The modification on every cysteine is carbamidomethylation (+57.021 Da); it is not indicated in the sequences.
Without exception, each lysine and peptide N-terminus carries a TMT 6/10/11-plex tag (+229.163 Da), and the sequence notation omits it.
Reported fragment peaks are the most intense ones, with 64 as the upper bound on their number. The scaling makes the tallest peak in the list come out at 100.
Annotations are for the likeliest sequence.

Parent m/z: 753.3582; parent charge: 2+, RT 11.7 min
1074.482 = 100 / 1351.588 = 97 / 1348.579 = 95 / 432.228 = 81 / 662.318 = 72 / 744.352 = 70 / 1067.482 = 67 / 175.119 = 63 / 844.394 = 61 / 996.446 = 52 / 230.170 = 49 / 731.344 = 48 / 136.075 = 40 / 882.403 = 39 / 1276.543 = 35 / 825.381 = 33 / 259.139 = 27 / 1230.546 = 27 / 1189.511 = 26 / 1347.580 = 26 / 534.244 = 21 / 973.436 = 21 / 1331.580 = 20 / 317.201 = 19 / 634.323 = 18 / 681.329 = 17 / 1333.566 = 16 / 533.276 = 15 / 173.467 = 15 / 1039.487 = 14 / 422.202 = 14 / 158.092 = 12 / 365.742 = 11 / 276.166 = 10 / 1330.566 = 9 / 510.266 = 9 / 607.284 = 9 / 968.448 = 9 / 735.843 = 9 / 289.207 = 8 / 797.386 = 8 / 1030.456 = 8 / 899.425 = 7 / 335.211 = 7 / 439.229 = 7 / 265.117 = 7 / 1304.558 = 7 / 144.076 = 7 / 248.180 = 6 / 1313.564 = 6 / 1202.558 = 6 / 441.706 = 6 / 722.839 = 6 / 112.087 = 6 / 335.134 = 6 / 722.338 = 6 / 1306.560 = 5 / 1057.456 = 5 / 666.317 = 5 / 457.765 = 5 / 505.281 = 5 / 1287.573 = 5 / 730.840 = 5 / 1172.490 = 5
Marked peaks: 175.119 y1, 276.166 y2, 439.229 y3, 510.266 y4, 681.329 y6, 844.394 y7, 973.436 y8, 1074.482 y9, 1189.511 y10, 317.201 b1, 432.228 b2, 533.276 b3, 662.318 b4, 825.381 b5, 882.403 b6, 996.446 b7, 1067.482 b8, 1230.546 b9, 158.092 y1-NH3, 259.139 y2-NH3, 422.202 y3-NH3, 607.284 y5-NH3, 1057.456 y9-NH3, 1172.490 y10-NH3, 289.207 a1, 505.281 a3, 634.323 a4, 797.386 a5, 968.448 a7, 1039.487 a8, 1202.558 a9, 744.352 p-H2O²⁺, 265.117 internal-YT, 335.134 internal-YGN, 112.087 immonium R-NH3, 136.075 immonium Y, 230.170 cleaved tag
Call: SDTEYGNAYTR
Chance of being right: 99%
Not ruled out: n/a
PTMs: only the fixed ones
Molecular formula: C61[13C]4H97N16[15N]O24
Calculated monoisotopic mass: 1504.6997 Da
Intensity explained: 68%
Bonds covered: 10 of 10
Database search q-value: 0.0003
Protein match: Large ribosomal subunit protein mL44 (CTHT_0032460, G0S570)
Position in protein: 281-291
Precursor neutral mass: 1504.702 Da

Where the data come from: This one is from Thermochaetoides thermophila. The sample: strain: CGMCC 3.17990; material: mycelium; medium: CCM medium; time: 3 days growth; temperature: 30, 50 and 55 °C mixed in one TMT set; fraction: 4. Proteins were proteolysed with trypsin. How were the spectra acquired? On Q Exactive Plus, using HCD.